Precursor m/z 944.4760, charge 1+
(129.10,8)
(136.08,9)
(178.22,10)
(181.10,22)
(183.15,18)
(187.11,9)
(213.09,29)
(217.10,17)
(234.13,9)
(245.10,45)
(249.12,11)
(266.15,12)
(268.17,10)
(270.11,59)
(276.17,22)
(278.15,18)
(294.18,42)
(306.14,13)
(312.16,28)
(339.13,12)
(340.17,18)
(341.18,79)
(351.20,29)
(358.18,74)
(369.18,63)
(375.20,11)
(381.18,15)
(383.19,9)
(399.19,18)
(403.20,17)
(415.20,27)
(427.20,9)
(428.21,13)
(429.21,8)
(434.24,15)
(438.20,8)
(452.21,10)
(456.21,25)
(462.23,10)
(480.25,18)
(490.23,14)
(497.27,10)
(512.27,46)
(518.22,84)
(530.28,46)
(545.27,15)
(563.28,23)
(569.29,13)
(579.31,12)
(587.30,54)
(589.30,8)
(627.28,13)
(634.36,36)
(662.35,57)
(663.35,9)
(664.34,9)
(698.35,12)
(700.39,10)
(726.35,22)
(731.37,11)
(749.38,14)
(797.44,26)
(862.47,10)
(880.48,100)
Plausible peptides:
* M[Oxidation]PIGPDVSL (prob. 99%)
Elemental formula: C41H69N9O14S
Calculated mass: 943.4685 Da
Error: +0.3 ppm
Bond coverage: 6 of 8
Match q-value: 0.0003
Protein: ATPase family gene 2 protein homolog B (AFG2B, Q9BVQ7)
Residues: 669-677
Order not fixed by the main ion series: P5-D6, S8-L9
Fragment matches: {"y5": 530.28, "y6 +G": 587.30, "y7 +I": 700.39, "y8 +P": 797.44, "b2 +M[Oxidation]P": 245.10, "b3 +I": 358.18, "b4 +G": 415.20, "b6 +PD": 627.28, "b7 +V": 726.35, "y5-H2O": 512.27, "y6-H2O": 569.29, "b2-CH4SO": 181.10, "b3-CH4SO": 294.18, "b4-CH4SO": 351.20, "b6-CH4SO": 563.28, "b7-CH4SO": 662.35, "b8-CH4SO": 749.38, "a2": 217.10, "a7": 698.35, "p-CH4SO": 880.48, "internal PIG": 268.17, "internal GPD": 270.11, "internal PDV": 312.16, "internal GPDV": 369.18, "internal IGPD": 383.19, "internal PDVS": 399.19, "internal PIGPD": 480.25, "internal PIGPDV": 579.31}

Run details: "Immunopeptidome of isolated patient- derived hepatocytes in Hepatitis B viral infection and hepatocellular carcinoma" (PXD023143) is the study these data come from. Sample origin: Homo sapiens. Recorded for this sample: extract: HLA-I bound peptides (immunoprecipitation). Proteolytic digestion was not part of the sample preparation. Data were collected with HCD fragmentation on Orbitrap Fusion Lumos.